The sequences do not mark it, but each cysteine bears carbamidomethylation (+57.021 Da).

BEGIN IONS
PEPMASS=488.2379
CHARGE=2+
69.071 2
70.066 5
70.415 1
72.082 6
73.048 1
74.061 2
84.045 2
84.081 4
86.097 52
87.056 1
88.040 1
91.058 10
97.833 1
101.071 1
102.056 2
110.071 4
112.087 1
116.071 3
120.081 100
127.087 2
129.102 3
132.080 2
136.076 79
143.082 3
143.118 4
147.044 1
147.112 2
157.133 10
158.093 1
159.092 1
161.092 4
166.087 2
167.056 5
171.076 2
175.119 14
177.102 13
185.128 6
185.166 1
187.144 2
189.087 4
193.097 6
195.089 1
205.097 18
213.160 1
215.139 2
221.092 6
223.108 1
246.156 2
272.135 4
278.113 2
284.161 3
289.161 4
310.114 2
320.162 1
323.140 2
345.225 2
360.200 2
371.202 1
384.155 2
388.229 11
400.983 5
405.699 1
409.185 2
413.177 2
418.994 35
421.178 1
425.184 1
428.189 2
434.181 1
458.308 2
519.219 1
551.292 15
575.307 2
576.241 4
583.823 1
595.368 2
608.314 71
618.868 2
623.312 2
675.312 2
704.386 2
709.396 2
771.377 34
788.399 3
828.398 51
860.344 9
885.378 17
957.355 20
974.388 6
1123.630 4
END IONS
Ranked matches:
1. FGYGYVNR | 99%
Molecular formula: C46H62N12O12
Calculated monoisotopic mass: 974.4610 Da
Precursor mass error: +0.2 ppm
Intensity explained: 60%
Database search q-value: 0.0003
From protein: NADH-quinone oxidoreductase subunit G (nuoG, Q9I0J6)
Species: Pseudomonas aeruginosa
Measured neutral mass: 974.461 Da
Peak labels:
mz,ion
72.082,V immonium
87.056,N immonium
112.087,R-17 immonium
120.081,F immonium
136.076,Y immonium
158.093,y1-17
175.119,y1
177.102,a2
193.097,int GY-28
205.097,b2
221.092,int GY
272.135,y2-17
278.113,int GYG
289.161,y2
320.162,int GYV
371.202,y3-17
384.155,int YGY
388.229,y3
425.184,b4
551.292,y4
608.314,y5
771.377,y6
828.398,y7

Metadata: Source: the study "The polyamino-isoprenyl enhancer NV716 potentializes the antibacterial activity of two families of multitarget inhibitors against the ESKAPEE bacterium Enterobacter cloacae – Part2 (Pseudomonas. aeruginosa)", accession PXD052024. Organism(s): Pseudomonas aeruginosa BWHPSA046. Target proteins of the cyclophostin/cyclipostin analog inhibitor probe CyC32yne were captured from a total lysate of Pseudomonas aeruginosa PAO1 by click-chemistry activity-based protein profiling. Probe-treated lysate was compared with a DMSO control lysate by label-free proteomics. Experimental condition: strain: PAO1; material: total cell lysate; extract: streptavidin enrichment of desthiobiotin-clicked proteins. Proteolysis: trypsin. Spectrometer: Q Exactive Plus. Peaks come from MaxQuant's processed lists, in which most multiply charged fragments are given as 1+.